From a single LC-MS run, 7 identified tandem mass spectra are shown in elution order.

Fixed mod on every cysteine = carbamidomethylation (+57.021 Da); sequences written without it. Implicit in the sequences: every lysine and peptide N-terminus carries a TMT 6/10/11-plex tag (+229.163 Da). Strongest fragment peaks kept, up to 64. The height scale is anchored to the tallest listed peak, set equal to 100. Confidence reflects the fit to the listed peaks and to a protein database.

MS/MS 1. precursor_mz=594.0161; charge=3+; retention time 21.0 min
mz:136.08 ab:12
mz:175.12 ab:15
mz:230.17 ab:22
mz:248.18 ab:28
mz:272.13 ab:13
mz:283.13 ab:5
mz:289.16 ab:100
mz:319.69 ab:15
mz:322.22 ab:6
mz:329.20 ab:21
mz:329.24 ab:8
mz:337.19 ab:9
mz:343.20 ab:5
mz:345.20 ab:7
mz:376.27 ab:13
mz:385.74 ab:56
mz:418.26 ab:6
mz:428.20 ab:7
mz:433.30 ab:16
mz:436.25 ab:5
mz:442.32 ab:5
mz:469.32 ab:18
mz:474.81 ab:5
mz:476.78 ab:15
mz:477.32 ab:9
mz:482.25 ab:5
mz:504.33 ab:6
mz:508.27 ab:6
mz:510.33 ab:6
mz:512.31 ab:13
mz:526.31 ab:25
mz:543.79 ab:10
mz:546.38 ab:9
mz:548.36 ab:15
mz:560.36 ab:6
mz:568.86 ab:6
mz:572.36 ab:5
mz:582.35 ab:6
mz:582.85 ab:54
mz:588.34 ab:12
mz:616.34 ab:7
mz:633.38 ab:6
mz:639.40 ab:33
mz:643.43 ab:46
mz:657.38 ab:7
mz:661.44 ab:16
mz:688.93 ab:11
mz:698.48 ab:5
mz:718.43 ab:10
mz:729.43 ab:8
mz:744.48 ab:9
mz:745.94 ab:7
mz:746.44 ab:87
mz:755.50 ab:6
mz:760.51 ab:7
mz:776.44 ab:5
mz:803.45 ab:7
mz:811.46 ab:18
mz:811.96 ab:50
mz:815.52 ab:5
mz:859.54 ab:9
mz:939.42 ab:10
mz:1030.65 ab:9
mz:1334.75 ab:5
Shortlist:
#1 DKYSVLLVDNR: 0.99
Monoisotopic mass: 1779.0296 Da
Assignments: 175.12 y1 +R, 289.16 y2 +N, 616.34 y5 +LVD, 729.43 y6 +L, 718.43 y10^2+, 345.20 b1 +D, 476.78 b4^2+ +KYS, 526.31 b5^2+ +V, 582.85 b6^2+ +L, 639.40 b7^2+ +L, 688.93 b8^2+ +V, 746.44 b9^2+ +D, 272.13 y2-NH3, 588.34 precursor-NH3^3+, 136.08 imm. Y, 230.17 cleaved tag

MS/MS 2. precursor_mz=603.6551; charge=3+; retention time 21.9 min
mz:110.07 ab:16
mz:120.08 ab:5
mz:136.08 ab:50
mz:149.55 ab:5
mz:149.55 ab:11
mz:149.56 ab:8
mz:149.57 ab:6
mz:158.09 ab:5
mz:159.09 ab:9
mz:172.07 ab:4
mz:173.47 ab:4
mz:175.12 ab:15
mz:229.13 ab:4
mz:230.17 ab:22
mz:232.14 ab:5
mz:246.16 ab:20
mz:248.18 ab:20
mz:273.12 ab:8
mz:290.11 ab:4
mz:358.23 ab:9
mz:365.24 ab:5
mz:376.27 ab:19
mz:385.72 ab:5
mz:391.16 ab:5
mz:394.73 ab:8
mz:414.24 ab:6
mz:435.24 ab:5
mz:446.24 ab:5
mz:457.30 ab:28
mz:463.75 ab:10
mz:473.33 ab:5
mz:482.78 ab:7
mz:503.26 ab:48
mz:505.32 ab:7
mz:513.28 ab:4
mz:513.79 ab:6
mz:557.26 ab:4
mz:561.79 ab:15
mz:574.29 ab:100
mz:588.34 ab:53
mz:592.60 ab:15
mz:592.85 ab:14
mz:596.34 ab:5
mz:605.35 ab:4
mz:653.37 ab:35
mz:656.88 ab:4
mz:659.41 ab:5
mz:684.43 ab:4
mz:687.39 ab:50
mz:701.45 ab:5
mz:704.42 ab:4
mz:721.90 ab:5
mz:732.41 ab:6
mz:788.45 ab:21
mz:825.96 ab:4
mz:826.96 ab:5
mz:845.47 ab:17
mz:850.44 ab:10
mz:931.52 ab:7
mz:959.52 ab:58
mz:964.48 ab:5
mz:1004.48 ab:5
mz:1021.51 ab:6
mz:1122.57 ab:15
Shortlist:
#1 QVMVTGNYLAGAEAR: 0.99
Monoisotopic mass: 1807.9454 Da
Assignments: 175.12 y1 +R, 246.16 y2 +A, 446.24 y4 +AE, 503.26 y5 +G, 574.29 y6 +A, 850.44 y8 +YL, 964.48 y9 +N, 1021.51 y10 +G, 358.23 b1 +Q, 457.30 b2 +V, 588.34 b3 +M, 788.45 b5 +VT, 845.47 b6 +G, 959.52 b7 +N, 1122.57 b8 +Y, 158.09 y1-NH3, 229.13 y2-NH3, 557.26 y6-NH3, 1004.48 y10-NH3, 931.52 a7, 172.07 internal-GN, 273.12 internal-TGN, 136.08 imm. Y, 230.17 cleaved tag

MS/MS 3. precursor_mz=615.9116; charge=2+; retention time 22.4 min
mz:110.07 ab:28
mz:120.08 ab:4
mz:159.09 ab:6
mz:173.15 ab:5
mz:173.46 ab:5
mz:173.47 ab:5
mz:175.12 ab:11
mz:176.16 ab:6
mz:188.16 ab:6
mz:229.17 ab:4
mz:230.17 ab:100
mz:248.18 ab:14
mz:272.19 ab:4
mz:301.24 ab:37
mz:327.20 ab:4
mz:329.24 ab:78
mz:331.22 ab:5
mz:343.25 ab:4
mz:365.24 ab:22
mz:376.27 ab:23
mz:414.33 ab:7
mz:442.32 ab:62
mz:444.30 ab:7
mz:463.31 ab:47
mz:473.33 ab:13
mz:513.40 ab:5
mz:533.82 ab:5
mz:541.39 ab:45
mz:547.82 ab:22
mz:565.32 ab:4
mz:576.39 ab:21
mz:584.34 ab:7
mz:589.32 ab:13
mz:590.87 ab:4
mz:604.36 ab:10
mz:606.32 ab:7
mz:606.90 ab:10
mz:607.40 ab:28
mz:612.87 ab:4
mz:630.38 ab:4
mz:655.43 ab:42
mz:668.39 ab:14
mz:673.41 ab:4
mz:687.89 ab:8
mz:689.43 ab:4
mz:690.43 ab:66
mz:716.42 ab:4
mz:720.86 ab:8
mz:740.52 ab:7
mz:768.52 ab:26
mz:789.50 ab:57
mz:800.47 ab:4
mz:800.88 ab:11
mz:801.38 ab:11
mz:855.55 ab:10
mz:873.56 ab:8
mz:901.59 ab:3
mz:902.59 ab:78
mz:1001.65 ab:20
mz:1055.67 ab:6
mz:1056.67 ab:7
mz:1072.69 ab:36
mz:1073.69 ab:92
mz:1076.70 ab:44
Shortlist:
#1 VLVNISK: 0.99
Monoisotopic mass: 1229.8113 Da
Assignments: 376.27 y1 +K, 463.31 y2 +S, 576.39 y3 +I, 690.43 y4 +N, 789.50 y5 +V, 902.59 y6 +L, 329.24 b1 +V, 442.32 b2 +L, 541.39 b3 +V, 655.43 b4 +N, 768.52 b5 +I, 855.55 b6 +S, 673.41 y4-NH3, 301.24 a1, 414.33 a2, 513.40 a3, 740.52 a5, 606.90 precursor-H2O^2+, 607.40 precursor-NH3^2+, 327.20 internal-LVN, 230.17 cleaved tag

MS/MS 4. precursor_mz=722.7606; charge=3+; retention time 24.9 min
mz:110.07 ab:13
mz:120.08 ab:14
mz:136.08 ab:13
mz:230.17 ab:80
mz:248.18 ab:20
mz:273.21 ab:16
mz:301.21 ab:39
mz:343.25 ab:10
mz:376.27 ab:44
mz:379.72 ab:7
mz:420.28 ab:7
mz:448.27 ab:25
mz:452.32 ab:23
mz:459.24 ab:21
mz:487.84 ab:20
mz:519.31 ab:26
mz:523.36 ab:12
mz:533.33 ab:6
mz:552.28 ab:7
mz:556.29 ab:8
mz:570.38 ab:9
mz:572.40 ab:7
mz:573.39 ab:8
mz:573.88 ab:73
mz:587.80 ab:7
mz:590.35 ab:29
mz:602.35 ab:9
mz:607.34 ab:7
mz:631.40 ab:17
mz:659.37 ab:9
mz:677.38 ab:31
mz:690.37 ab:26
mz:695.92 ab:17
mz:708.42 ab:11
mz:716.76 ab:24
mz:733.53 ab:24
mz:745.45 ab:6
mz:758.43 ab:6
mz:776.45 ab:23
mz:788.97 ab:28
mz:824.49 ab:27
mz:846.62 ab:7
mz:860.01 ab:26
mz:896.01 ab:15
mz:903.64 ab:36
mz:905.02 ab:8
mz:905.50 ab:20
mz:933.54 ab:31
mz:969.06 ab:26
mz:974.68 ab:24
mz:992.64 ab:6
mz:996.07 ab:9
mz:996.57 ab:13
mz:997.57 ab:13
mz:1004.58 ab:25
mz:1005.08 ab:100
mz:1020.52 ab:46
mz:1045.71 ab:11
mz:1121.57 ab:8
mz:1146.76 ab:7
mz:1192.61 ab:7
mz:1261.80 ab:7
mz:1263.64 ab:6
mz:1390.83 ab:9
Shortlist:
#1 AFAASVEDTAAGLKK: 0.99
Monoisotopic mass: 2165.2665 Da
Assignments: 376.27 y1 +K, 733.53 y2 +K, 846.62 y3 +L, 903.64 y4 +G, 452.32 y4^2+, 974.68 y5 +A, 487.84 y5^2+, 1045.71 y6 +A, 523.36 y6^2+, 1146.76 y7 +T, 573.88 y7^2+, 1261.80 y8 +D, 631.40 y8^2+, 1390.83 y9 +E, 695.92 y9^2+, 745.45 y10^2+ +V, 788.97 y11^2+ +S, 824.49 y12^2+ +A, 860.01 y13^2+ +A, 933.54 y14^2+ +F, 301.21 b1 +A, 448.27 b2 +F, 519.31 b3 +A, 590.35 b4 +A, 677.38 b5 +S, 776.45 b6 +V, 905.50 b7 +E, 1020.52 b8 +D, 1121.57 b9 +T, 1192.61 b10 +A, 1263.64 b11 +A, 896.01 b14^2+ +GLK, 659.37 b5-H2O, 273.21 a1, 420.28 a2, 716.76 precursor-H2O^3+, 120.08 imm. F, 230.17 cleaved tag

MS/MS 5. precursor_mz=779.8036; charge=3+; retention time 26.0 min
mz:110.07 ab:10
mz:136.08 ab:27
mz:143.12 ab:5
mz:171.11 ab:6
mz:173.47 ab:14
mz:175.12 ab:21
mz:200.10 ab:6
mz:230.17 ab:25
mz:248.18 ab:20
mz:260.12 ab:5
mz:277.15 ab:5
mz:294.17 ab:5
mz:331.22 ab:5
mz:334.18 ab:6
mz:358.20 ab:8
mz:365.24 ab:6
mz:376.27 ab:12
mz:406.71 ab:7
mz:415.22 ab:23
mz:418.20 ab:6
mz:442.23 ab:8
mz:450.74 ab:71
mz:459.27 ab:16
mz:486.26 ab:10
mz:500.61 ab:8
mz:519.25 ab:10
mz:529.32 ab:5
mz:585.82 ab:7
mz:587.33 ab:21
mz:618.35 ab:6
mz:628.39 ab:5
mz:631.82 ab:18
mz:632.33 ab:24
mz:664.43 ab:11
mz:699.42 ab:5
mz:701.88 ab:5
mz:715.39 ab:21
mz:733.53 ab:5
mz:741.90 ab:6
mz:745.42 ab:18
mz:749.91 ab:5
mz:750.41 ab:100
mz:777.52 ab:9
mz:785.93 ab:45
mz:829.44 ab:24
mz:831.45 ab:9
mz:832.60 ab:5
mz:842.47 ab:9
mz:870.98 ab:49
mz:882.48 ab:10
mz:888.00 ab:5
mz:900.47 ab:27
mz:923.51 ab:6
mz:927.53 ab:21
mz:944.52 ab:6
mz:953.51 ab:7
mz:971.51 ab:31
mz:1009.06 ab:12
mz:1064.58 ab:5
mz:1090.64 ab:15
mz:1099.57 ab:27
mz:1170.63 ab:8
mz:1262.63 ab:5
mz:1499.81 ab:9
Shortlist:
#1 GLEVATGSVYAEVVKK: 0.90
Monoisotopic mass: 2336.3924 Da
Assignments: 376.27 y1 +K, 733.53 y2 +K, 832.60 y3 +V, 529.32 b3 +GLE, 628.39 b4 +V, 699.42 b5 +A, 944.52 b8 +TGS, 136.08 imm. Y, 230.17 cleaved tag

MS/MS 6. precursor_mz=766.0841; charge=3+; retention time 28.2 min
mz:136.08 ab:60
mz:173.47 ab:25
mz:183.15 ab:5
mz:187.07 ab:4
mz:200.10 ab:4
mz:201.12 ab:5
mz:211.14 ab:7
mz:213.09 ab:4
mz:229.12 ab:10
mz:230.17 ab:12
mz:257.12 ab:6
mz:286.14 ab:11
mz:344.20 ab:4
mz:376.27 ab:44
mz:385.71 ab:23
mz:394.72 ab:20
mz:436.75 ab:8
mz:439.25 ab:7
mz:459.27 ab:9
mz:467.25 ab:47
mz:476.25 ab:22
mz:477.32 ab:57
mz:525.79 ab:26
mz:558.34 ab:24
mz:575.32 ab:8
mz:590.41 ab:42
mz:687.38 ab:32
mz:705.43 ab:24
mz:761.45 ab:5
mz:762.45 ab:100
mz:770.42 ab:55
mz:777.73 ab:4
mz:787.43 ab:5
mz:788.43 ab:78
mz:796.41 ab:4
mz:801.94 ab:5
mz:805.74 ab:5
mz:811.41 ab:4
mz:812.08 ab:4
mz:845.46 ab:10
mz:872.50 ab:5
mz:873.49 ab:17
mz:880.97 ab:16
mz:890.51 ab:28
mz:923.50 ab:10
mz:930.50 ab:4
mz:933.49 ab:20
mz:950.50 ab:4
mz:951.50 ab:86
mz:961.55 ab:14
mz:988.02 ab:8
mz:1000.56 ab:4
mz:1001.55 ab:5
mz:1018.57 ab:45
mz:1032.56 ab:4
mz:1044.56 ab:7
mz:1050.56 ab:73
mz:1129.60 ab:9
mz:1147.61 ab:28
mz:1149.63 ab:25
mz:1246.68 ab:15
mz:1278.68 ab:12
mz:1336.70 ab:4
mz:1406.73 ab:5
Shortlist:
#1 ASAVETYVVEGAQGDLTK: 0.99
Monoisotopic mass: 2295.2364 Da
Assignments: 376.27 y1 +K, 477.32 y2 +T, 590.41 y3 +L, 705.43 y4 +D, 762.45 y5 +G, 890.51 y6 +Q, 961.55 y7 +A, 1018.57 y8 +G, 1147.61 y9 +E, 1246.68 y10 +V, 459.27 b3 +ASA, 558.34 b4 +V, 687.38 b5 +E, 788.43 b6 +T, 951.50 b7 +Y, 1050.56 b8 +V, 1149.63 b9 +V, 1278.68 b10 +E, 1406.73 b12 +GA, 872.50 y6-H2O, 873.49 y6-NH3, 436.75 y6-H2O^2+, 1000.56 y8-H2O, 1001.55 y8-NH3, 1129.60 y9-H2O, 770.42 b6-H2O, 933.49 b7-H2O, 1032.56 b8-H2O, 923.50 a7, 187.07 internal-EG, 200.10 internal-AQ, 201.12 internal-VE-CO, 229.12 internal-VE, 257.12 internal-GAQ, 286.14 internal-VEG, 136.08 imm. Y, 230.17 cleaved tag

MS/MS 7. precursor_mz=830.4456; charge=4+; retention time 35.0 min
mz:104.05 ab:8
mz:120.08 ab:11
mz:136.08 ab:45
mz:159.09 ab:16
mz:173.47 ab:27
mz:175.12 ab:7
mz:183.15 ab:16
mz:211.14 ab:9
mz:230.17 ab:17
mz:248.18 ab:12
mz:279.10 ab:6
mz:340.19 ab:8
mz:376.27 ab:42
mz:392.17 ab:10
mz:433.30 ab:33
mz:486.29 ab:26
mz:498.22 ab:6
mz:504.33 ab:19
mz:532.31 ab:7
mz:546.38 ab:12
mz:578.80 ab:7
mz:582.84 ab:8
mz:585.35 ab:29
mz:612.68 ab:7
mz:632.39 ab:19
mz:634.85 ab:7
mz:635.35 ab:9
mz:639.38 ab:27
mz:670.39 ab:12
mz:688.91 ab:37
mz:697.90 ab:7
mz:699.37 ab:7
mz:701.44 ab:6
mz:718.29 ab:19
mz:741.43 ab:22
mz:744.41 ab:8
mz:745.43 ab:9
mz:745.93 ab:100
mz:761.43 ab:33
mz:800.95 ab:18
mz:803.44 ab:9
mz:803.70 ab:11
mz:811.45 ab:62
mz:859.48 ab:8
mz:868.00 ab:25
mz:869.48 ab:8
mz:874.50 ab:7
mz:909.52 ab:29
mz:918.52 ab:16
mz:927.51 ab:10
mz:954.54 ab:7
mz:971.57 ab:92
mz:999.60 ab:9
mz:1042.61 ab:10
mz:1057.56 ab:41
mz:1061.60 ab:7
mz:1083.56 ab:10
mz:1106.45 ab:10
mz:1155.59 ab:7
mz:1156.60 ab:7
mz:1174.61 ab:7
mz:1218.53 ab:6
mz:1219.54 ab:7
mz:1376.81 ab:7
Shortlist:
#1 FKDVDTLVNMLTYDYAPIEQQK: 0.90
Monoisotopic mass: 3317.7826 Da
Assignments: 376.27 y1 +K, 504.33 y2 +Q, 632.39 y3 +Q, 761.43 y4 +E, 971.57 y6 +PI, 486.29 y6^2+, 1042.61 y7 +A, 532.31 b5^2+, 582.84 b6^2+ +T, 639.38 b7^2+ +L, 1376.81 b8 +V, 688.91 b8^2+, 745.93 b9^2+ +N, 811.45 b10^2+ +M, 868.00 b11^2+ +L, 918.52 b12^2+ +T, 1057.56 b14^2+ +YD, 1174.61 b16^2+ +YA, 744.41 y4-NH3, 954.54 y6-NH3, 859.48 b11-NH3^2+, 909.52 b12-H2O^2+, 183.15 internal-PI-CO, 211.14 internal-PI, 279.10 internal-YD, 340.19 internal-PIE, 104.05 imm. M, 120.08 imm. F, 136.08 imm. Y, 230.17 cleaved tag

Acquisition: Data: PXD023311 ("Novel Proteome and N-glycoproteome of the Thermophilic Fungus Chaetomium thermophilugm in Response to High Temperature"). The specimen is from Thermochaetoides thermophila. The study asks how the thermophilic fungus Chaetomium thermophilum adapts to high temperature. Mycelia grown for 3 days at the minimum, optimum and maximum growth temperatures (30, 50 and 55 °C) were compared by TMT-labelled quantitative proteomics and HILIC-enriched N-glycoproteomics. Experimental condition: strain: CGMCC 3.17990; material: mycelium; medium: CCM medium; time: 3 days growth; temperature: 30, 50 and 55 °C mixed in one TMT set; fraction: 12. enzyme=trypsin. Instrument: Q Exactive Plus; fragmentation: HCD.